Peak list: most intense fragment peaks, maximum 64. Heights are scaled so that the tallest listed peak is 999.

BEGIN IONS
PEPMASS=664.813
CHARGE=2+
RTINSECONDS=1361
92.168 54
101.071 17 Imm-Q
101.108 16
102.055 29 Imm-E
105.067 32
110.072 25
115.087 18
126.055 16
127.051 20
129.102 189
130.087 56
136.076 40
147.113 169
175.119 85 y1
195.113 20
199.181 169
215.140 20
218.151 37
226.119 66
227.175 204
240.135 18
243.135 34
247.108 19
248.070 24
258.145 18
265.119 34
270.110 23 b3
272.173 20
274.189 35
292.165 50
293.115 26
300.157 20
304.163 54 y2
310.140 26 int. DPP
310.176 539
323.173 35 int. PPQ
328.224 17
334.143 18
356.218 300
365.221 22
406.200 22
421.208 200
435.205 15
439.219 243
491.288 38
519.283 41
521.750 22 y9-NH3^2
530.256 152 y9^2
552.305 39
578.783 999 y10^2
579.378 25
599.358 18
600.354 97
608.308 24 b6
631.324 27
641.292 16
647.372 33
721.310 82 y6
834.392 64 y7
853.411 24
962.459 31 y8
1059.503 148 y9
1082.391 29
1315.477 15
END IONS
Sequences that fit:
* GDPPQLSNSEER [99%]
Modified residues: none
Theoretical neutral mass: 1327.6004 Da
Matched intensity: 36%
Cleavages seen: 7 of 11
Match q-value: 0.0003
Order not shown by the fragments: G1-D2, S7-E10

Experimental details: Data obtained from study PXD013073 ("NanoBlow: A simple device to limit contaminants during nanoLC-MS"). Origin (species): Mus musculus. The sample: material: brain tryptic digest; dose: 100 ng peptide injected. Protein cleavage by trypsin. Spectra were recorded on Q Exactive using HCD fragmentation.